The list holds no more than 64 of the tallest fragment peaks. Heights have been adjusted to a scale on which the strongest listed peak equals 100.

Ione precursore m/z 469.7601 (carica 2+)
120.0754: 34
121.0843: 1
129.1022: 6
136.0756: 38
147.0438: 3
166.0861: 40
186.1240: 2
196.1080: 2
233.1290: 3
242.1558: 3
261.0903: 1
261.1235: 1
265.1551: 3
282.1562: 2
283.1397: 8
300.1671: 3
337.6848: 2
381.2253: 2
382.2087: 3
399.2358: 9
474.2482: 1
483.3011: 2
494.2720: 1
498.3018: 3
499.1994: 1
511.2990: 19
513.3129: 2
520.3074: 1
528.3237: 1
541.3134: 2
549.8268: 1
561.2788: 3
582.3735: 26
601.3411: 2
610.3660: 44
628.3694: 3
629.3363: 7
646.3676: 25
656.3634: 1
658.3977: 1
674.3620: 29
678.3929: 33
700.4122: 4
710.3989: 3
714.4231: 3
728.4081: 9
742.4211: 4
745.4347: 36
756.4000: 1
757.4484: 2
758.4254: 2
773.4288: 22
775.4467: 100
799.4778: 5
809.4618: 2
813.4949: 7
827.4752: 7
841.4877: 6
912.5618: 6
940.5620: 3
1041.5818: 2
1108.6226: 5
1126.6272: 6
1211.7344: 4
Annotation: 166.09 (y1) | 265.16 (y2) | 678.39 (y6) | 775.45 (y7) | 261.12 (b2) | 474.25 (b4) | 561.28 (b5) | 674.36 (b6) | 337.68 (b6(2+)) | 773.43 (b7) | 758.43 (y7-NH3) | 756.40 (b7-NH3) | 233.13 (a2) | 646.37 (a6) | 745.43 (a7) | 511.30 (int. PGRSL) | 610.37 (int. PGRSLV) | 136.08 (Imm-Y)
ID: YPGRSLVF [99%]
Modified residues: none | Chemical formula: C45H67N11O11 | Calculated monoisotopic mass: 937.5022 Da | Matched intensity: 65% | From protein: ATP-dependent RNA helicase DDX24 (DDX24, Q9GZR7) | Order not fixed by the main ion series: G3-R4

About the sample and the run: The sample was sourced from Homo sapiens. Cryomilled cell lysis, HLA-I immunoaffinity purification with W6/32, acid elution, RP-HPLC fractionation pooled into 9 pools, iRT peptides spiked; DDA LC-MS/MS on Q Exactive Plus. Experimental condition: strain: C1R.B*35:01; material: B-lymphoblastoid cells; genotype: transfected with HLA-B*35:01; treatment: uninfected; extract: HLA class I peptides immunopurified with W6/32 antibody; fraction: pool 3. The samples were not digested with a protease.